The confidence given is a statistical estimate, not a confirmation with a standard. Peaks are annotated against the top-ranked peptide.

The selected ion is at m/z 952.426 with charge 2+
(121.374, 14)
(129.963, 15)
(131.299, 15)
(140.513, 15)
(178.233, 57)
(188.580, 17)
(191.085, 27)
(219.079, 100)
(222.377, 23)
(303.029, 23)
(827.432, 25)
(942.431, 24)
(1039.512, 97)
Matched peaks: 191.085 = a(2) | 219.079 = b(2) | 827.432 = y(7) | 1039.512 = y(9)
Rank 1: SMVSVDDMPDLFASFDK 0.60
Observed mass: 1902.837 Da

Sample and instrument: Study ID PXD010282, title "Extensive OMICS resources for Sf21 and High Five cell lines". Species listed for the study: Spodoptera frugiperda and Trichoplusia ni. Sample conditions: strain: High Five; material: cells; extract: tryptic peptides, high pH reversed-phase prefractionated; method: MaxQuant Andromeda peak list, HCD FTMS. The protease used was trypsin. The software merged each recognised isotope cluster into one peak at charge 1.